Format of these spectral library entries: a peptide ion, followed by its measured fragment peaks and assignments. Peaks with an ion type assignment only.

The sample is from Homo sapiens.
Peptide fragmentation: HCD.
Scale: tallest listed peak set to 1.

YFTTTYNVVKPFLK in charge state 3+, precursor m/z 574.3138
120.081;0.37 = immonium F
129.102;0.08 = y1-H2O
130.086;0.10 = y1-NH3
136.075;1.00 = immonium Y
147.112;0.09 = y1
175.107;0.06 = int. TT-CO
185.092;0.08 = int. TT-H2O
203.102;0.08 = int. TT
214.117;0.02 = int. NV
221.128;0.04 = int. FT-CO
237.122;0.08 = int. TY-CO
245.128;0.06 = int. PF
249.122;0.04 = int. FT
260.196;0.07 = y2
265.118;0.03 = int. TY
278.113;0.05 = int. YN
283.143;0.83 = a2
311.138;0.16 = b2
313.186;0.02 = int. NVV
358.211;0.05 = int. PFL
377.179;0.03 = int. YNV
379.159;0.03 = int. TYN
472.802;0.05 = y8^2+
478.228;0.04 = int. TYNV
486.306;0.08 = y4-H2O
504.317;0.43 = y4
554.331;0.07 = y9^2+
595.851;0.03 = y10-H2O^2+
604.853;0.13 = y10^2+
632.411;0.14 = y5
646.866;0.02 = y11-NH3^2+
655.378;0.12 = y11^2+
705.900;0.28 = y12^2+
731.479;0.28 = y6
770.431;0.03 = y13-H2O^2+
779.432;0.07 = y13^2+
830.544;0.13 = y7
927.566;0.04 = y8-NH3
944.590;0.24 = y8
1090.629;0.03 = y9-NH3
1107.655;0.11 = y9
1208.705;0.09 = y10
ID confidence: near certain

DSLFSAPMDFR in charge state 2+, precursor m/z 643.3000
120.082;0.20 = immonium F
173.129;0.02 = int. SL-CO
175.073;0.02 = a2
175.120;0.12 = y1
185.057;0.06 = b2-H2O
201.107;0.01 = int. PM-CO
201.125;0.02 = int. SL
203.068;0.07 = b2
217.098;0.03 = int. FS-H2O
229.102;0.01 = int. PM
233.166;0.05 = int. LF-CO
235.109;0.05 = int. FS
261.162;0.01 = int. LF
298.142;0.38 = b3-H2O
305.163;0.05 = y2-NH3
316.150;0.07 = b3
322.189;1.00 = y2
344.128;0.08 = int. PMD
491.200;0.02 = int. PMDF
648.285;0.05 = y5-NH3
665.311;0.46 = y5
736.349;0.21 = y6
823.381;0.45 = y7
952.442;0.02 = y8-H2O
970.448;0.25 = y8
ID confidence: near certain

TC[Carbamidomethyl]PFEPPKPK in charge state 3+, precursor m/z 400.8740
102.056;0.21 = immonium E
120.082;0.78 = immonium F
129.103;0.99 = y1-H2O
130.087;0.31 = y1-NH3
147.113;0.43 = y1
226.156;0.40 = y2-H2O
234.092;0.15 = a2
244.167;0.52 = y2
262.087;0.33 = b2
283.688;0.09 = y5^2+
323.209;0.42 = int. PPK
374.173;0.21 = int. PFE
469.315;0.18 = y4
470.270;0.15 = y8^2+
566.368;1.00 = y5
677.400;0.16 = y6-H2O
695.410;0.16 = y6
842.479;0.22 = y7
ID confidence: near certain